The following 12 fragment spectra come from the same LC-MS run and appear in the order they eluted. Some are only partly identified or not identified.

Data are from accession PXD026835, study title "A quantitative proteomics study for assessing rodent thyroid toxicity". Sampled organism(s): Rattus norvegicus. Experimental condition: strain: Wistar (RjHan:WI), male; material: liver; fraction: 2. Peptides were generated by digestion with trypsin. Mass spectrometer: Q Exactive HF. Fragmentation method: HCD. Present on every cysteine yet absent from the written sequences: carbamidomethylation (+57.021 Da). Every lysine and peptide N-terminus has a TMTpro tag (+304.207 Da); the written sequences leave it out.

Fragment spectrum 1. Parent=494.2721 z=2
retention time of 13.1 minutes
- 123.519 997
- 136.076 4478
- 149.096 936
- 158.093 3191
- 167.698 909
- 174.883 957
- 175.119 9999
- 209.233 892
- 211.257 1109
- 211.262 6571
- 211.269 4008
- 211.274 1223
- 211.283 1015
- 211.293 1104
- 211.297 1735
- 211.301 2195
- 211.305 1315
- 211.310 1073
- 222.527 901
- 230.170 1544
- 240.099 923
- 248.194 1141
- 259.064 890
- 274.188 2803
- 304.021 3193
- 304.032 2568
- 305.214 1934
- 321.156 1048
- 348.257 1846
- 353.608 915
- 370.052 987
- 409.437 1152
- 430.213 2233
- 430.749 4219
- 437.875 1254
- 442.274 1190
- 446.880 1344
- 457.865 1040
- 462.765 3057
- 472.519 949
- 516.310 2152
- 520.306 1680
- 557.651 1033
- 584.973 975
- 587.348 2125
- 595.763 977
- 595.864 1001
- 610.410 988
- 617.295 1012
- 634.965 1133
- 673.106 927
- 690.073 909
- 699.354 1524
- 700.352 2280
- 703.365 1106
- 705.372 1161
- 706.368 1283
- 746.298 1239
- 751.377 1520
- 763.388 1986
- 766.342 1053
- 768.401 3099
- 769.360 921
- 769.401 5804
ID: unknown

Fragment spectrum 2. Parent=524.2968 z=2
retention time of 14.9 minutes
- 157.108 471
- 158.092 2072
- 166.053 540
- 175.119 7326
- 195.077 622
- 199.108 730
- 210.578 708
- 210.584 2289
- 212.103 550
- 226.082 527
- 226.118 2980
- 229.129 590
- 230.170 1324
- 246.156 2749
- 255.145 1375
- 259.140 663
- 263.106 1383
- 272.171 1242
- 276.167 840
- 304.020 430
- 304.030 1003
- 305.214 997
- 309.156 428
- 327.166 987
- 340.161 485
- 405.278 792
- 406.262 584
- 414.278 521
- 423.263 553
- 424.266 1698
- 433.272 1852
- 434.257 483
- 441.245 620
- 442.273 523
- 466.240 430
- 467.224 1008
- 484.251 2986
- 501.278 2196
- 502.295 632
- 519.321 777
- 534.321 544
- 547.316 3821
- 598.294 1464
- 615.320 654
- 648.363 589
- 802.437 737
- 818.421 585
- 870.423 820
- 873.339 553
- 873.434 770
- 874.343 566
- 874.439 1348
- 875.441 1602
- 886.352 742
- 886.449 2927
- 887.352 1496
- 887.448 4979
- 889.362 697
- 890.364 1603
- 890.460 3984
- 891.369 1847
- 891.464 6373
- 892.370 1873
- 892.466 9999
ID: unidentified

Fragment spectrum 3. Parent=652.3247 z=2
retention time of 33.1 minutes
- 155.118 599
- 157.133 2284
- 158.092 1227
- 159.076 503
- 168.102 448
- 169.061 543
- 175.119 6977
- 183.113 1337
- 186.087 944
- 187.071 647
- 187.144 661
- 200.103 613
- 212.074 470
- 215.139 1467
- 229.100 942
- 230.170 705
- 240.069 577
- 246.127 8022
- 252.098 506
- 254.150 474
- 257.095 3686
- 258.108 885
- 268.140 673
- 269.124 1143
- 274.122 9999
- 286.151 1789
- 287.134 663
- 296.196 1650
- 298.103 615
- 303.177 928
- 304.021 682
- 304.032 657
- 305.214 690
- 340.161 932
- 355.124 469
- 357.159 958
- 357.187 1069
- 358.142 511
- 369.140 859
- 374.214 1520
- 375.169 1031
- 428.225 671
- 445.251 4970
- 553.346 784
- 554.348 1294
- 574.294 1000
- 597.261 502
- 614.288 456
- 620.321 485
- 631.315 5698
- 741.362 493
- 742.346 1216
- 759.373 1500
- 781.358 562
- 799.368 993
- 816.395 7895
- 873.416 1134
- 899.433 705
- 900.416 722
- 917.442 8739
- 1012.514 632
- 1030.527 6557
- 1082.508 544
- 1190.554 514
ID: unassigned

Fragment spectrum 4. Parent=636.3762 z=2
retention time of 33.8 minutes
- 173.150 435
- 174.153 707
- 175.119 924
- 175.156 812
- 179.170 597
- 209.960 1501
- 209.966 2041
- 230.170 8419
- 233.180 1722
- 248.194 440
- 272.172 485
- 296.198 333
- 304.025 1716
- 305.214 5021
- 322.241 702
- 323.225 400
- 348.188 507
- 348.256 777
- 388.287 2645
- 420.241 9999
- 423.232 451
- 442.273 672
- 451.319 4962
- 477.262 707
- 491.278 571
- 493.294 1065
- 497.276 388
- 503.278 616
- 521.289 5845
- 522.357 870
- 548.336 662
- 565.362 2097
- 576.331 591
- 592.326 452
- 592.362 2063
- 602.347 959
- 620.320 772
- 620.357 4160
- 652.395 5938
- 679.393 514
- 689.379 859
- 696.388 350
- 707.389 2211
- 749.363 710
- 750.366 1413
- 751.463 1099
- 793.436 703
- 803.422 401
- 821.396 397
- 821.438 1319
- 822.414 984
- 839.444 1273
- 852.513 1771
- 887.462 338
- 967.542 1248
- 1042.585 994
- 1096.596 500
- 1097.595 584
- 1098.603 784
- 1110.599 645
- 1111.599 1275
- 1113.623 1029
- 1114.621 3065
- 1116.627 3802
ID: no peptide assigned

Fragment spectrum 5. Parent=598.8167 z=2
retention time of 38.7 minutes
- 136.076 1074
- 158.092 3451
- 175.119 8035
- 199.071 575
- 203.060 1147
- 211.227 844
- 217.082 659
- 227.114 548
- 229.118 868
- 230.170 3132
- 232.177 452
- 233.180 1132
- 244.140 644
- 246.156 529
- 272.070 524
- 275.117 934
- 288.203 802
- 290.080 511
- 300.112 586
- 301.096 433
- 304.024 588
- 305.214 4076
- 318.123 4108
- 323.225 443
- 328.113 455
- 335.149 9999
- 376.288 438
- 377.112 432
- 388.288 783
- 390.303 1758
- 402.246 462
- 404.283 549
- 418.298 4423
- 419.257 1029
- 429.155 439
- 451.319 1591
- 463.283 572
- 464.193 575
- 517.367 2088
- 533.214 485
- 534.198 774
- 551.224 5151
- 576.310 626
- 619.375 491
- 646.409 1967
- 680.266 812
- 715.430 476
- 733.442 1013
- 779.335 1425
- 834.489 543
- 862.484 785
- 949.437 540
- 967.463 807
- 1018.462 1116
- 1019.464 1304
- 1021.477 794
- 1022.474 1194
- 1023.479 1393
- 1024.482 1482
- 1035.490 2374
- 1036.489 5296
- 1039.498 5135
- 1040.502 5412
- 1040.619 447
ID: LVESECR
Chance of being right: 95%
Intensity explained: 54%
Backbone bonds with an ion: 6 of 6
Protein match: Thioredoxin domain-containing protein 17 (Txndc17, B0K010)
Identified fragments: 158.092 y1-NH3 | 175.119 y1 | 199.071 int ES-H2O | 217.082 int ES | 229.118 int VE | 272.070 int EC-H2O | 290.080 int EC | 305.214 cleaved tag | 318.123 y2-NH3 | 335.149 y2 | 377.112 int SEC | 390.303 a1 | 418.298 b1 | 464.193 y3 | 517.367 b2 | 533.214 y4-H2O | 534.198 y4-NH3 | 551.224 y4 | 646.409 b3 | 680.266 y5 | 715.430 b4-H2O | 733.442 b4 | 779.335 y6 | 834.489 a5 | 862.484 b5

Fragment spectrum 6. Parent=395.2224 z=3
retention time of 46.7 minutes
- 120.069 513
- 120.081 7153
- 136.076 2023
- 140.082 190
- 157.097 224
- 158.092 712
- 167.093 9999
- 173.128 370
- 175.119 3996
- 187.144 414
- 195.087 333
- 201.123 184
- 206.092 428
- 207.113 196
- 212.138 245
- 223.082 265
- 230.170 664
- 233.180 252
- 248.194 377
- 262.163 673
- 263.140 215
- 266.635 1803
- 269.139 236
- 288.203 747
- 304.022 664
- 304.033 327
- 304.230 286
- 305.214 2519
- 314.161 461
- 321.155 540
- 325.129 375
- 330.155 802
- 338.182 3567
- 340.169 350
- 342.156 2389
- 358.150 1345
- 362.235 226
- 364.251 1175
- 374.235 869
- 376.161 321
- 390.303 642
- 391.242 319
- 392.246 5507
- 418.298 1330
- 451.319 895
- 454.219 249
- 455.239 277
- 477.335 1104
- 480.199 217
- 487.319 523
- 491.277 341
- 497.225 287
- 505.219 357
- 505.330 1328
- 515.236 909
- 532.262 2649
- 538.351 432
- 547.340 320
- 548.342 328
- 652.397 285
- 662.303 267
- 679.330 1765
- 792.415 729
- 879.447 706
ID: SIMEMLR
Chance of being right: 40%
Runners-up: other (prob. 60%)
Identified fragments: 158.092 y1-NH3 | 175.119 y1 | 288.203 y2 | 305.214 cleaved tag | 340.169 y5^2 | 364.251 a1 | 392.246 b1 | 477.335 a2 | 487.319 b2-H2O | 505.219 int IMEM | 505.330 b2 | 662.303 y5-NH3 | 679.330 y5 | 792.415 y6

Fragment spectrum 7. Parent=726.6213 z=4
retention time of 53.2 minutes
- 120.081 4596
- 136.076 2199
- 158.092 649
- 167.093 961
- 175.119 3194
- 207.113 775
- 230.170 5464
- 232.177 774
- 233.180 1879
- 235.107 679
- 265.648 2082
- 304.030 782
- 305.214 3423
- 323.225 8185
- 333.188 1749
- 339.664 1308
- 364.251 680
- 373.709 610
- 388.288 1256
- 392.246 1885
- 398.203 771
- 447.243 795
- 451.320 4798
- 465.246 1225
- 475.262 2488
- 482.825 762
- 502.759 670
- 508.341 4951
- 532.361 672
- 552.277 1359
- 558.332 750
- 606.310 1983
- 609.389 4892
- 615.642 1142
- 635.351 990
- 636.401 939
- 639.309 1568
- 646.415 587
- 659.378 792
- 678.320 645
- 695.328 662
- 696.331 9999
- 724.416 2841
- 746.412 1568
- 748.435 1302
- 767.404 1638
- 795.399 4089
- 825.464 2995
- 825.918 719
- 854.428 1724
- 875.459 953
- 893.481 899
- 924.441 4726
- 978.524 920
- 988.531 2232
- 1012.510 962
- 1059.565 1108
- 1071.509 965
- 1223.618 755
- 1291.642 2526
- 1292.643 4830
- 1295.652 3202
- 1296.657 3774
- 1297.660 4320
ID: unassigned
Part of the spectrum fits: CLGLTEAQTR, 2+, precursor 726.89. Ions: 175.119 y1 | 475.262 y4 | 635.351 b3 | 748.435 b4 | 875.459 y8 | 978.524 b6

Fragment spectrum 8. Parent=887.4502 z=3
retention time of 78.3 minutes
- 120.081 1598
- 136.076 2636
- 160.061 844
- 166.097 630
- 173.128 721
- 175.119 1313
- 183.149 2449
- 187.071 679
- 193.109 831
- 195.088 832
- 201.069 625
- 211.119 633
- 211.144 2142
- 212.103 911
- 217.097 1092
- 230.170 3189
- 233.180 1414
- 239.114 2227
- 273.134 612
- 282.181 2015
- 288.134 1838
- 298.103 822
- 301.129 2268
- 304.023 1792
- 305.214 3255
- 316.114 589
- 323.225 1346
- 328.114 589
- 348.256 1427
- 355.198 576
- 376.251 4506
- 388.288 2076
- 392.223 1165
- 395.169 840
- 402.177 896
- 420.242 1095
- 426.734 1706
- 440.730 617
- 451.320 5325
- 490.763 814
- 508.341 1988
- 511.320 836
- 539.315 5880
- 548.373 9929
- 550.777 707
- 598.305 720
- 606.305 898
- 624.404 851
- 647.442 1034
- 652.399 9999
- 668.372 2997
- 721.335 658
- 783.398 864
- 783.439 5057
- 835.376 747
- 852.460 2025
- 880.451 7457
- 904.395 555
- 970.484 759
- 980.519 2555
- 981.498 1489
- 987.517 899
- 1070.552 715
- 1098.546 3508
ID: unidentified

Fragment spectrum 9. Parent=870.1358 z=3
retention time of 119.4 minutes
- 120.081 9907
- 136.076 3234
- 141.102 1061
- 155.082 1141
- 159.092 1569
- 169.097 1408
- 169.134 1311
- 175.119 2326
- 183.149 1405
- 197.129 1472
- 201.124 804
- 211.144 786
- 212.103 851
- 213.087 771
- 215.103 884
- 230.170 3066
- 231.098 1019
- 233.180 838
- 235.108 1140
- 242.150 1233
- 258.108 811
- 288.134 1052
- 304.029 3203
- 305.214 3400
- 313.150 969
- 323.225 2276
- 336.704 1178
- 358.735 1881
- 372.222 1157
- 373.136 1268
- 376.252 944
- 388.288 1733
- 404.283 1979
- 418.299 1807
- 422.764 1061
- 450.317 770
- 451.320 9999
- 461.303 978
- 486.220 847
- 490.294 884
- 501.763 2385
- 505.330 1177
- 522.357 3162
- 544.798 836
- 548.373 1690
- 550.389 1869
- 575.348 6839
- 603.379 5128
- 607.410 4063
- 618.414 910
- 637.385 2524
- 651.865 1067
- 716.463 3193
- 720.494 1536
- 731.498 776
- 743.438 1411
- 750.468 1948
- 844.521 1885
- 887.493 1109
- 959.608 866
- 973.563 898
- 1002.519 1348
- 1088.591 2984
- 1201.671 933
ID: no confident match

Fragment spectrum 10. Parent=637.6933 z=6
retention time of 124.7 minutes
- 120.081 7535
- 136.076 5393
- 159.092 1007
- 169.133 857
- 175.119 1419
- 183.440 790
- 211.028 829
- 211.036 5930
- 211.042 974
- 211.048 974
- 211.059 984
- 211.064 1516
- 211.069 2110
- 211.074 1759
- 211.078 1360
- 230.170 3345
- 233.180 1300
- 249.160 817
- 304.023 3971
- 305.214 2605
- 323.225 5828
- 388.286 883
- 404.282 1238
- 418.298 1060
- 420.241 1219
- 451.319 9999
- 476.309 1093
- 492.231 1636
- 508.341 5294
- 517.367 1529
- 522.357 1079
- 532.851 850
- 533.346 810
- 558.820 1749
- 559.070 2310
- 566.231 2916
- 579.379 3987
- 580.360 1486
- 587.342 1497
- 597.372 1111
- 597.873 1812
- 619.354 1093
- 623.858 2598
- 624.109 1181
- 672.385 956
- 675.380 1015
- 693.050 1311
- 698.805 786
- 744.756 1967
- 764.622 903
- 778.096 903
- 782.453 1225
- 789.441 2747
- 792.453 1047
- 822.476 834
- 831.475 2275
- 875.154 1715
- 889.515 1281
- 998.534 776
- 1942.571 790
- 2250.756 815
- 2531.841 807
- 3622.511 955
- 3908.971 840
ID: no reliable match

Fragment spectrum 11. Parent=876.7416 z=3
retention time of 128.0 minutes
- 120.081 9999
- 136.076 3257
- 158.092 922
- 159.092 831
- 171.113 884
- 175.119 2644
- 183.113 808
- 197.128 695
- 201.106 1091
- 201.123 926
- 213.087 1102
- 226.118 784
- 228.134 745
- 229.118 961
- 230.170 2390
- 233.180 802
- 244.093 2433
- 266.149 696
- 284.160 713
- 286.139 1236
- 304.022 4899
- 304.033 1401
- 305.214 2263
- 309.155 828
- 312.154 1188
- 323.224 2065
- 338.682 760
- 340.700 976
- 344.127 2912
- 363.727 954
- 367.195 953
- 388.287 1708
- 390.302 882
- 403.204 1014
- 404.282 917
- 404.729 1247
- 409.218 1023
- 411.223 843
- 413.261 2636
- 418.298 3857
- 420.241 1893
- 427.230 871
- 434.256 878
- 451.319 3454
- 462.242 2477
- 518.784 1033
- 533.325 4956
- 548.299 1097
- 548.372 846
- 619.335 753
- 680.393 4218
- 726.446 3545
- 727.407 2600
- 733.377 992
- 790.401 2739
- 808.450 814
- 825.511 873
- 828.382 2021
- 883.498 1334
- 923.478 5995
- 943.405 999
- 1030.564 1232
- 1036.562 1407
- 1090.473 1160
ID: none found

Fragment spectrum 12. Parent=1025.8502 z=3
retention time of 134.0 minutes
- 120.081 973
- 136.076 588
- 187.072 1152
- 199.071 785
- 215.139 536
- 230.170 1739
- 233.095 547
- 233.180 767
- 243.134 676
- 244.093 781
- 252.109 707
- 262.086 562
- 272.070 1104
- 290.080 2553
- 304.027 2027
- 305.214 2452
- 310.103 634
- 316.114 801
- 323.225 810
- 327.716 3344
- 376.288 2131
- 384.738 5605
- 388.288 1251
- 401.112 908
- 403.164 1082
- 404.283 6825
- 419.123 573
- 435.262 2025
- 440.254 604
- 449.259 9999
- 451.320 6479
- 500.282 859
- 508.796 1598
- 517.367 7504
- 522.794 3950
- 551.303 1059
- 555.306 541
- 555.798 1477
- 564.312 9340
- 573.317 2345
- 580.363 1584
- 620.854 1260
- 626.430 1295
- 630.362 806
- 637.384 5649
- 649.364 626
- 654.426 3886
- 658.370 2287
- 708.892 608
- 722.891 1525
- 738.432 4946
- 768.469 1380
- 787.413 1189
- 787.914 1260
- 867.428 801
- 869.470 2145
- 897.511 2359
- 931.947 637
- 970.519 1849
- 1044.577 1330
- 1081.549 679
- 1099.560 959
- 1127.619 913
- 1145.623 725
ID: no peptide assigned